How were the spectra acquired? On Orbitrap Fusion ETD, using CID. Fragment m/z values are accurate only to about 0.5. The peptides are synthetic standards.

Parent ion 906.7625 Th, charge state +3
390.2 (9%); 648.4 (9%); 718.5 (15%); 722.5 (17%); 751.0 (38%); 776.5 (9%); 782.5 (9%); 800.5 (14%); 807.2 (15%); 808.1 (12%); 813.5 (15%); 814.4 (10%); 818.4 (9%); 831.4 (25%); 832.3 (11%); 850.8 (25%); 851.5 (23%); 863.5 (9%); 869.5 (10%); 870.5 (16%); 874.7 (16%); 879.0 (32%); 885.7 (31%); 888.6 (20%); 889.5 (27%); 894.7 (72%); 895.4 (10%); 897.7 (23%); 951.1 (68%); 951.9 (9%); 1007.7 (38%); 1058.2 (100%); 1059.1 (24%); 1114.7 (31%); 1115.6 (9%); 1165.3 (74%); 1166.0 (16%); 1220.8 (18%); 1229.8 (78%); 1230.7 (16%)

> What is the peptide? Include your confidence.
{"M[Oxidation]LETLTLISSLGC[Carbamidomethyl]WHGGEDEAAPSK": "99%"}

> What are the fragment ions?
b3 390.2; b13^2+ 718.5; y13^2+ 722.5; y14^2+ 751.0; b7-H2O 800.5; y15^2+ 807.2; b7 818.4; y16^2+ 850.8; y17^2+ 894.7; y18^2+ 951.1; y19^2+ 1007.7; y20^2+ 1058.2; y21^2+ 1114.7; y22^2+ 1165.3; y23-H2O^2+ 1220.8; y23^2+ 1229.8

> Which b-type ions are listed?
b3, b7 and b13.

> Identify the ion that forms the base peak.
m/z 1058.2 represents y20^2+, namely the last 20 residues (TLISSLGCWHGGEDEAAPSK), charge 2+.

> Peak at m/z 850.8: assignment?
Identity of m/z 850.8: y16^2+ - the last 16 residues (SLGCWHGGEDEAAPSK), charge 2+.

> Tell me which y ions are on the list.
y13, y14, y15, y16, y17, y18, y19, y20, y21, y22 and y23.